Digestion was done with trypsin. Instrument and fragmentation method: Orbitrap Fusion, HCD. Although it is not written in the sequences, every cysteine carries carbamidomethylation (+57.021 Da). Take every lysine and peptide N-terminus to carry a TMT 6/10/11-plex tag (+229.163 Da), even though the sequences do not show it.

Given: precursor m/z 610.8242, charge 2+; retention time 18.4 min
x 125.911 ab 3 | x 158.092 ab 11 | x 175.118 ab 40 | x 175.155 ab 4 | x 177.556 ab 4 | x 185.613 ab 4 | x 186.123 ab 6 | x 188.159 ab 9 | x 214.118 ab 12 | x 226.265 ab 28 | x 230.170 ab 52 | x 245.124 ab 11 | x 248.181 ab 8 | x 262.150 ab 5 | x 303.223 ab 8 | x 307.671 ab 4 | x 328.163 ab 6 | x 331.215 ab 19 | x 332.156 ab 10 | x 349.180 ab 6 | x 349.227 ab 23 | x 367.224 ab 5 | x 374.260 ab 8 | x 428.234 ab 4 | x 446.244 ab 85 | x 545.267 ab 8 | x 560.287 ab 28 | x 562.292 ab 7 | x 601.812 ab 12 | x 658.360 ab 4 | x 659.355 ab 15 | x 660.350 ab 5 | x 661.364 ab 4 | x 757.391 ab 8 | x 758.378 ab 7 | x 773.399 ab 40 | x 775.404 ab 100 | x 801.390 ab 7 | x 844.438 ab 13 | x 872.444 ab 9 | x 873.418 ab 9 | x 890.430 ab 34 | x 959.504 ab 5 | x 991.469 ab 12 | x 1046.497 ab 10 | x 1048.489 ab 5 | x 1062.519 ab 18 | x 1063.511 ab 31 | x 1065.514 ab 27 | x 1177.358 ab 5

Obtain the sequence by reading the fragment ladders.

The precursor sits at m/z 610.8242 with charge 2+, so the neutral mass is 1219.634 Da.

The y series is read from the C-terminus and starts from water plus a proton (19.018):
y1 175.118: +156.100 = R
y2 262.150: +87.032 = S
y3 349.180: +87.030 = S
y5 562.292: +213.112 = maybe G + R, or N + V; order not shown
y6 661.364: +99.072 = V
y7 775.404: +114.040 = N
y8 890.430: +115.026 = a mass that would fit D
Going from the last y ion to the whole peptide (MH+): 330.21 = T with the terminal +229.16

The b ions, taken from the N-terminus, build up from a proton (1.007):
b1 331.215: +330.208 = T with the terminal +229.16
b2 446.244: +115.029 = a mass that would fit D
b3 560.287: +114.043 = N
b4 659.355: +99.068 = V
b5 773.399: +114.044 = N
b7 959.504: +186.105 = maybe S + V; order not shown
End of the b ladder to MH+ - H2O: 243.13 = maybe R + S; order not shown

b 773.399 plus y 349.180 differs from the neutral mass plus two protons by 99.07 = V

Sequence with mass gaps: T[gap 115.029]NVNVSSR.

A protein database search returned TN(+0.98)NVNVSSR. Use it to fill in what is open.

Gap 115.029 -> N(+0.98) (115.027)
Its calculated mass is 1219.636 Da, and the precursor gives 1219.634.

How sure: secure
Assigned peaks: 175.118 y1; 262.150 y2; 349.180 y3; 562.292 y5; 661.364 y6; 775.404 y7; 890.430 y8; 331.215 b1; 446.244 b2; 560.287 b3; 659.355 b4; 773.399 b5; 959.504 b7; 158.092 y1-NH3; 245.124 y2-NH3; 332.156 y3-NH3; 545.267 y5-NH3; 757.391 y7-H2O; 758.378 y7-NH3; 428.234 b2-H2O; 303.223 a1; 601.812 precursor-H2O++; 186.123 NV-CO internal; 214.118 NV internal; 328.163 NVN internal; 230.170 whole tag